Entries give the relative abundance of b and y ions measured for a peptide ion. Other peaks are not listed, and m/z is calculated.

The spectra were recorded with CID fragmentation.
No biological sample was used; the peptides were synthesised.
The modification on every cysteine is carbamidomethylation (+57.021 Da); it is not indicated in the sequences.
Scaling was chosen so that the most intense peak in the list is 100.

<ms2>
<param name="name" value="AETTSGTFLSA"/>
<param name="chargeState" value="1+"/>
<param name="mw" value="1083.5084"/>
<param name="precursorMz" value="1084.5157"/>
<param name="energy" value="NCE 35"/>
<mz_array>538.287 595.309 648.284 682.341 783.388 795.352 884.436 908.436 995.468</mz_array>
<intensity_array>2 12 12 14 10 34 16 96 100</intensity_array>
<label>"y5" "y6" "b7" "y7" "y8" "b8" "y9" "b9" "b10"</label>
</ms2>

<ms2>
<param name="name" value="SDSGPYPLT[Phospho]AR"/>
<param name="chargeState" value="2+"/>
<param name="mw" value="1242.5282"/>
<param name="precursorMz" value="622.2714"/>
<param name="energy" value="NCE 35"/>
<mz_array>175.119 203.066 246.156 290.098 319.157 347.120 400.689 427.170 444.173 449.215 477.726 521.242 540.254 578.755 607.236 637.307 704.289 800.370 817.373 897.423 954.444 998.387 1041.476 1069.424</mz_array>
<intensity_array>1 2 10 5 1 6 13 14 2 37 27 72 15 8 52 100 2 8 9 26 13 2 2 7</intensity_array>
<label>"y1" "b2" "y2" "b3" "y5++" "b4" "y6++" "y3" "b5" "y7++" "y8++" "y9++" "y4" "y10++" "b6" "y5" "b7" "y6" "b8" "y7" "y8" "b9" "y9" "b10"</label>
</ms2>

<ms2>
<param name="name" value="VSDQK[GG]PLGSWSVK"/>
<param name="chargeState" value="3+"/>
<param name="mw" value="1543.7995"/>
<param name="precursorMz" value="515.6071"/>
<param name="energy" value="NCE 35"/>
<mz_array>187.108 246.181 260.150 302.135 333.213 336.669 385.196 430.193 437.245 441.738 470.248 558.314 606.325 606.804 622.343 650.320 663.346 672.331 679.857 723.373 776.430 873.483</mz_array>
<intensity_array>6 1 15 3 3 8 6 10 100 22 5 9 8 2 11 3 51 35 57 38 10 23</intensity_array>
<label>"b2" "y2" "y4++" "b3" "y3" "b5++" "b6++" "b4" "y8++" "b7++" "b8++" "y9++" "y5" "b10++" "y10++" "b11++" "y6" "b5" "y11++" "y12++" "y7" "y8"</label>
</ms2>

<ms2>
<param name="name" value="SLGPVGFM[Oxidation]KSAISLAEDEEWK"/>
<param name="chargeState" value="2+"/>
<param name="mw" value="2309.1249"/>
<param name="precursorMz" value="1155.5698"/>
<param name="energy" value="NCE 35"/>
<mz_array>333.192 454.266 462.235 511.287 591.277 646.339 658.356 689.330 706.304 753.378 802.921 805.391 826.895 835.347 860.435 900.430 906.384 924.956 928.940 933.486 978.475 989.477 1019.468 1020.518 1027.001 1055.512 1082.517 1091.555 1106.500 1112.054 1204.639 1219.584 1290.621 1291.672 1377.653 1404.755 1475.793 1505.748 1604.835 1652.784 1719.862 1799.852 1848.905 1856.874 1977.947</mz_array>
<intensity_array>4 3 5 1 17 2 4 2 13 2 2 4 2 10 2 1 21 4 9 11 6 5 9 12 9 43 15 100 38 8 18 10 9 10 19 10 5 8 4 5 11 2 3 3 5</intensity_array>
<label>"y2" "b5" "y3" "b6" "y4" "b13++" "b7" "y12++" "y5" "y13++" "b16++" "b8" "y14++" "y6" "b17++" "y15++" "y7" "b18++" "y16++" "b9" "y17++" "b19++" "y8" "b10" "y18++" "y19++" "b20++" "b11" "y9" "y20++" "b12" "y10" "y11" "b13" "y12" "b14" "b15" "y13" "b16" "y14" "b17" "y15" "b18" "y16" "b19"</label>
</ms2>

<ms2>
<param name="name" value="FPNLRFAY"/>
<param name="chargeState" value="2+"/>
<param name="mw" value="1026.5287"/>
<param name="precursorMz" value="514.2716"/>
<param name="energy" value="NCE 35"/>
<mz_array>182.081 245.128 253.118 314.682 359.171 388.216 392.211 400.187 423.735 440.737 472.255 556.288 628.357 669.372 775.425 783.415 846.462 880.468</mz_array>
<intensity_array>9 7 3 1 2 1 3 3 23 100 3 10 6 7 4 29 14 8</intensity_array>
<label>"y1" "b2" "y2" "b5++" "b3" "b6++" "y6++" "y3" "b7++" "y7++" "b4" "y4" "b5" "y5" "b6" "y6" "b7" "y7"</label>
</ms2>

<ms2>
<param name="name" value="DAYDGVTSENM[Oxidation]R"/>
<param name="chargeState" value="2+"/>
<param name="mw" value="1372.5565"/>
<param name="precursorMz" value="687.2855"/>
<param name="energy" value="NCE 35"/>
<mz_array>322.154 350.135 426.698 436.197 465.162 512.722 522.183 565.240 594.253 621.251 629.772 652.272 722.299 753.320 809.331 852.388 909.409 938.374 1024.436 1052.417 1199.452</mz_array>
<intensity_array>2 5 1 13 9 3 6 13 41 45 2 43 19 100 6 7 26 7 22 2 3</intensity_array>
<label>"y2" "b3" "y7++" "y3" "b4" "y9++" "b5" "y4" "y10++" "b6" "y11++" "y5" "b7" "y6" "b8" "y7" "y8" "b9" "y9" "b10" "b11"</label>
</ms2>